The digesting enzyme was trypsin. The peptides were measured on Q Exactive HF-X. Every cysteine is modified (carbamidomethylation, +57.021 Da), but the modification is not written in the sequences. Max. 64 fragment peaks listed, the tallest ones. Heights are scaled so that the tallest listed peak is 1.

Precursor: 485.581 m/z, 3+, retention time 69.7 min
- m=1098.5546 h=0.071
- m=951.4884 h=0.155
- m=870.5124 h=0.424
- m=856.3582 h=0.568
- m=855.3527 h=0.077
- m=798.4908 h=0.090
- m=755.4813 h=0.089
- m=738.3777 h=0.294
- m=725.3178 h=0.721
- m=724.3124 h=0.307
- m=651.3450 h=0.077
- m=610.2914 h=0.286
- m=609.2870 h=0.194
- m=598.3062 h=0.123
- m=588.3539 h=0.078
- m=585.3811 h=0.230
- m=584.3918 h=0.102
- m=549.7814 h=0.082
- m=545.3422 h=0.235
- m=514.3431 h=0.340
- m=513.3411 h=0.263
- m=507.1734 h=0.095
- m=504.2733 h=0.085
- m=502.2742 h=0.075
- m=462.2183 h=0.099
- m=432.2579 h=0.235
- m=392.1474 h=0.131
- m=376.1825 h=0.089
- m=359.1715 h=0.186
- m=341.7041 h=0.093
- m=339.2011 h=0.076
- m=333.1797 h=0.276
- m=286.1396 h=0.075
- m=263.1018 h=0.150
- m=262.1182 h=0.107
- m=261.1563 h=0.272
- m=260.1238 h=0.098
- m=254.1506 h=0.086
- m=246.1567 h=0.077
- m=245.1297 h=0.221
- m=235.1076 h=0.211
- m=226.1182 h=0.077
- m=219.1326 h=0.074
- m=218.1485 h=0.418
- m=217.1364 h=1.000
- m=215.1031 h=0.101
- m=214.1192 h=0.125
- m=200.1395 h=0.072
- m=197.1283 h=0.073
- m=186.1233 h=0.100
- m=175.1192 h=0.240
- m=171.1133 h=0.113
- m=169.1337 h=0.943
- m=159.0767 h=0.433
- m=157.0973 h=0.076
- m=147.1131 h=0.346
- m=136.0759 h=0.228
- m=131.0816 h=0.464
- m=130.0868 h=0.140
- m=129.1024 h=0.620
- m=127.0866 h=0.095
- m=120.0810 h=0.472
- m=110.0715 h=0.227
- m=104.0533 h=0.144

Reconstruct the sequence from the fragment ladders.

The precursor at m/z 485.581, charge 3+, has a neutral mass of 1453.721 Da.

y ions, from the C-terminus, starting at water plus a proton (19.018):
y1 147.1131: +128.0953 = K
y2 261.1563: +114.0432 = N
y3 376.1825: +115.0262 = D
y4 504.2733: +128.0908 = K
y5 651.3450: +147.0717 = F
y6 738.3777: +87.0327 = S
y8 951.4884: +213.1107 = a mass that would fit G + R, or N + V
y9 1098.5546: +147.0662 = F
Beyond the last y ion, up to the whole peptide (MH+): 356.17 = a gap of unknown composition

The b ladder begins at 1.007 (a proton) and is read from the N-terminus:
b2 159.0767: +158.0694 = a mass that would fit A + S, or G + T
b3 260.1238: +101.0471 = T

Across the two ladders, b 260.1238 to the complement of y 1098.5546: 97.06 = P

Combined: (158.0694 Da)TPF(213.1107 Da)SFKDNK. These steps give only the mass of each gap.

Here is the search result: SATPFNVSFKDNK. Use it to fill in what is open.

158.0694 Da is SA, whose residues add up to 158.069.
213.1107 Da is NV, whose residues add up to 213.111.
Whole peptide: calculated 1453.720 Da, measured 1453.721.

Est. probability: 99%
Matched peaks:
mz,ion
120.0810,F immonium
129.1024,y1-18
130.0868,y1-17
131.0816,y2^2
147.1131,y1
159.0767,b2
260.1238,b3
261.1563,y2
359.1715,PFN internal
376.1825,y3
504.2733,y4
549.7814,y9^2
598.3062,y10^2
651.3450,y5
738.3777,y6
951.4884,y8
1098.5546,y9